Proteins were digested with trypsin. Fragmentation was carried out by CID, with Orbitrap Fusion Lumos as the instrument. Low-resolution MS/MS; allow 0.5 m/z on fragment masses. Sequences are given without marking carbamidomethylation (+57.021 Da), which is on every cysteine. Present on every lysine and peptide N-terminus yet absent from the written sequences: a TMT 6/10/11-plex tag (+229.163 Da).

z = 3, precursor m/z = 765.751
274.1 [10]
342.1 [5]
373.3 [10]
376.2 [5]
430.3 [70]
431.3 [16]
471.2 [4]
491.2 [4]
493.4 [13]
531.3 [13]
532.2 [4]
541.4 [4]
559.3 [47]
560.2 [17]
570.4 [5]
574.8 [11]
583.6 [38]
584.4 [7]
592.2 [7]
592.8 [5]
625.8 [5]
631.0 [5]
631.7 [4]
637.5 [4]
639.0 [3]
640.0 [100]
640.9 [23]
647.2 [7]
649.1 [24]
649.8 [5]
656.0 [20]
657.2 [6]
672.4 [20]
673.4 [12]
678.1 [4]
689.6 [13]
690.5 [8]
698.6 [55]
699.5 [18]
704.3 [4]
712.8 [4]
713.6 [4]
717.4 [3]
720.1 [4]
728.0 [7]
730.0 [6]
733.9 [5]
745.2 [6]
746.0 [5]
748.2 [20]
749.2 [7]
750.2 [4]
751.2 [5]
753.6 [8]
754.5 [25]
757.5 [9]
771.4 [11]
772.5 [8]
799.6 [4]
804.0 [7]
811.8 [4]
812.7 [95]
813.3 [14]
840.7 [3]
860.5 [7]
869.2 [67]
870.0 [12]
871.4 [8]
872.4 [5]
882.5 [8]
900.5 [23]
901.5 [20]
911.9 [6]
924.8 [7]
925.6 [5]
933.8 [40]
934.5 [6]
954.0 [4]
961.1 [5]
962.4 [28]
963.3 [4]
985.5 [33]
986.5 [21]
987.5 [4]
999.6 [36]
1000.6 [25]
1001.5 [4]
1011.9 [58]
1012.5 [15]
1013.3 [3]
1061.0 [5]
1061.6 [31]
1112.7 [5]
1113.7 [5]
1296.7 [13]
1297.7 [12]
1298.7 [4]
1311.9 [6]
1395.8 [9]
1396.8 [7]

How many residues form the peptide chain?
Residues: 19.

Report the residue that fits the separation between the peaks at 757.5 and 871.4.
The gap amounts to 113.9; the matching residue is asparagine (N) at residue mass 114.0.

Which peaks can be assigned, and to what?
274.1: y2, 373.3: y3, 430.3: y4, 559.3: y5, 672.4: y6, 771.4: y7, 900.5: y8, 999.6: y9, 1112.7: y10, 656.0: y12²⁺, 712.8: y13²⁺, 531.3: b3, 757.5: b5, 871.4: b6, 985.5: b7, 493.4: b7²⁺, 1296.7: b10, 649.1: b10²⁺, 1395.8: b11, 698.6: b11²⁺, 812.7: b13²⁺, 869.2: b14²⁺, 933.8: b15²⁺, 962.4: b16²⁺, 1011.9: b17²⁺, 882.5: y8-H2O, 583.6: b9-H2O²⁺, 640.0: b10-H2O²⁺, 689.6: b11-H2O²⁺, 431.3: y4+i, 532.2: b3+i, 560.2: y5+i, 872.4: b6+i, 986.5: b7+i, 1000.6: y9+i, 1297.7: b10+i, 1396.8: b11+i

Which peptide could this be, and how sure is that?
SVDPENNPTLVEVLEGVVR, 0.99

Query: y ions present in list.
y2, y3, y4, y5, y6, y7, y8, y9, y10, y12 and y13.

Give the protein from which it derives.
Transportin-3 (TNPO3, Q9Y5L0), residues 450 to 468.